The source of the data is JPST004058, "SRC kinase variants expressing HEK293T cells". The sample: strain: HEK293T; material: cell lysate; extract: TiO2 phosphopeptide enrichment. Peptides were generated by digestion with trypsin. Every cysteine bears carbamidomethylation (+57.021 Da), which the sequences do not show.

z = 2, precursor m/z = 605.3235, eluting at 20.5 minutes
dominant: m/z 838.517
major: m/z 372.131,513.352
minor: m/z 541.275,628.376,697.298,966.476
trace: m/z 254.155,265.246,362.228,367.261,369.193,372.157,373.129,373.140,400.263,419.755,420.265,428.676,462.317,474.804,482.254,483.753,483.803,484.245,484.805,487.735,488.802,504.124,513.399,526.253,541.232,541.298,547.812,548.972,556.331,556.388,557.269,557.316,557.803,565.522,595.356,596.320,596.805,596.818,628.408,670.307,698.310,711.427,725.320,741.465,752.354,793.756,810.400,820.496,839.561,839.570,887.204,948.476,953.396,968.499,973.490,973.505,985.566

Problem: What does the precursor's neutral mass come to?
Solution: 1208.632 Da; that is (m/z − 1.00728) times 2.

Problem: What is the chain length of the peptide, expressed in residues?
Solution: 9 residues in total.

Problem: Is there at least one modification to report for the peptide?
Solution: Yes, the peptide has phosphorylation on Y1.

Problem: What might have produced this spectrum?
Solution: Y(+79.97)KPLDLRPK
Match probability: 0.99
Close rivals: nothing close

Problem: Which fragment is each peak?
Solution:
* 362.228 = y6-H2O++
* 372.131 = b2
* 400.263 = y3
* 419.755 = y7++
* 474.804 = y8-H2O++
* 483.753 = b7++
* 483.803 = y8++
* 513.352 = y4
* 556.331 = precursor-H3PO4++
* 595.356 = internal PLDLR
* 596.320 = precursor-H2O++
* 596.805 = precursor-NH3++
* 628.376 = y5
* 697.298 = b5
* 741.465 = y6
* 820.496 = y7-H2O
* 838.517 = y7
* 948.476 = b7-H2O
* 966.476 = b7